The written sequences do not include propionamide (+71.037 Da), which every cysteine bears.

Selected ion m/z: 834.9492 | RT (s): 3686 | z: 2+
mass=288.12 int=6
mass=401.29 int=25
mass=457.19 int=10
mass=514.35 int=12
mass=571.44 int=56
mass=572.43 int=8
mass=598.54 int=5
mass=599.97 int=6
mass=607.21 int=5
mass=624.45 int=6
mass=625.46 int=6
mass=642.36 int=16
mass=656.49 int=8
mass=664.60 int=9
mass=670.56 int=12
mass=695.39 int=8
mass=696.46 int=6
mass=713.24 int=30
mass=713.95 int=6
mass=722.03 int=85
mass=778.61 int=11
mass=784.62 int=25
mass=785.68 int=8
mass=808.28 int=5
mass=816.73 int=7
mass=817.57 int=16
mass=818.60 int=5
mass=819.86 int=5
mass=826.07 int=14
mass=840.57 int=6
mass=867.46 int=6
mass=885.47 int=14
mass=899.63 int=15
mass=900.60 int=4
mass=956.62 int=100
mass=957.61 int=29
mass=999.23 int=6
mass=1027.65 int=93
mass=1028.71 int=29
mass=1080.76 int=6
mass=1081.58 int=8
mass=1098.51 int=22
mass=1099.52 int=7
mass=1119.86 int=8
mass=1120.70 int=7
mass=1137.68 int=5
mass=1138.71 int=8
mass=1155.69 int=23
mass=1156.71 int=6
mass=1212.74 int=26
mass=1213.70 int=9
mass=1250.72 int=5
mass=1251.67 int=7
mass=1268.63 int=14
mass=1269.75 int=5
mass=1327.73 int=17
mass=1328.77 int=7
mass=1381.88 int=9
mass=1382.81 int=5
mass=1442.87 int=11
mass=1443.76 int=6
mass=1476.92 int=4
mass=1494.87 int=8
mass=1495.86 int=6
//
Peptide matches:
- LLDDGQAGDNVGLLLR (prob. 99%)
PTMs: none
Theoretical neutral mass: 1667.8842 Da
Bond coverage: 14 of 15
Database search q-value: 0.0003
Precursor neutral mass: 1667.884 Da
Annotation: 288.12: y2 +LR, 401.29: y3 +L, 571.44: y5 +GL, 670.56: y6 +V, 784.62: y7 +N, 899.63: y8 +D, 956.62: y9 +G, 1027.65: y10 +A, 1155.69: y11 +Q, 1212.74: y12 +G, 1327.73: y13 +D, 664.60: y13²⁺, 1442.87: y14 +D, 722.03: y14²⁺, 778.61: y15²⁺ +L, 457.19: b4, 642.36: b6 +GQ, 885.47: b9 +AGD, 1098.51: b11 +NV, 1268.63: b13 +GL, 1381.88: b14 +L, 1494.87: b15 +L, 1138.71: y11-NH3, 624.45: b6-H2O, 695.39: b7-H2O, 867.46: b9-H2O, 1081.58: b11-NH3, 1250.72: b13-H2O, 1251.67: b13-NH3, 1476.92: b15-H2O, 514.35: b5 or y4, 826.07: parent-H2O²⁺, 572.43: y5 M+1, 785.68: y7 M+1, 900.60: y8 M+1, 957.61: y9 M+1, 1028.71: y10 M+1, 1099.52: b11 M+1, 1156.71: y11 M+1, 1213.70: y12 M+1, 1269.75: b13 M+1, 1328.77: y13 M+1, 1382.81: b14 M+1, 1443.76: y14 M+1, 1495.86: b15 M+1

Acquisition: Experimental condition: run type: fraction series; organism: Methanosaeta and Candidatus Velamenicoccus archaeovorus (enrichment culture); material: cells; medium: methanogenic medium with limonene as carbon source; fraction: gel slice 02. For digestion, trypsin was used. For these measurements the instrument was LTQ Orbitrap Velos and fragmentation was done by CID. The fragment scans are low resolution (about ±0.5 m/z).